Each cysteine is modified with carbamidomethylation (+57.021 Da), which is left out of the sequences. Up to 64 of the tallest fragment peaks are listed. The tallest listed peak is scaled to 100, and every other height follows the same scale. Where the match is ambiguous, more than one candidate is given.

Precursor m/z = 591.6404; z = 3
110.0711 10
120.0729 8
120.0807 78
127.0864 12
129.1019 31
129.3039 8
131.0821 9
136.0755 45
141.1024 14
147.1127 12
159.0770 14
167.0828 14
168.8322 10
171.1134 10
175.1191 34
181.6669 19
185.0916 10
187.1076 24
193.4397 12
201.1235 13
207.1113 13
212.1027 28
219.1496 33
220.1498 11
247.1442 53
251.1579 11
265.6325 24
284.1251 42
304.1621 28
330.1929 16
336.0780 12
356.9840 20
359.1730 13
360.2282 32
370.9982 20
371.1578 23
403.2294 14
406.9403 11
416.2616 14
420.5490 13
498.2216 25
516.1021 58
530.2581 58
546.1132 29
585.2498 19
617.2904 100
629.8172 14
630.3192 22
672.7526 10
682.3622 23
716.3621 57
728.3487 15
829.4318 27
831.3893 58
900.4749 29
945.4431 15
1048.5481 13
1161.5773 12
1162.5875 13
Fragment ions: 175.1191 = y1 | 304.1621 = y2 | 530.2581 = y4 | 265.6325 = y4^2+ | 617.2904 = y5 | 716.3621 = y6 | 831.3893 = y7 | 247.1442 = b2 | 360.2282 = b3 | 219.1496 = a2 | 284.1251 = internal-PAD | 371.1578 = internal-SPAD | 498.2216 = internal-PADVD | 120.0807 = imm. F
Top candidate: VFLLSPADVDVSPEER (prob. 99%)
PTMs: none
Chemical formula: C79H125N19O27
Calculated mass: 1771.8992 Da
Mass error: +0.1 ppm
Share of listed intensity explained: 46%
Species: Mycobacterium tuberculosis
Measured neutral mass: 1771.899 Da
Likely co-fragmented peptide: KPGETGGTFSAAPNFAFEHAAVR, 4+, precursor 591.30. Ions: 416.2616 = y4 | 682.3622 = y6 | 829.4318 = y7 | 900.4749 = y8 | 1161.5773 = y10

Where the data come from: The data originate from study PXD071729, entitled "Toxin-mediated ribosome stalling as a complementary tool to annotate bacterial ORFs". The sample is from Mycobacterium tuberculosis H37Rv. The proteins had been digested by trypsin. Recorded on Orbitrap Eclipse.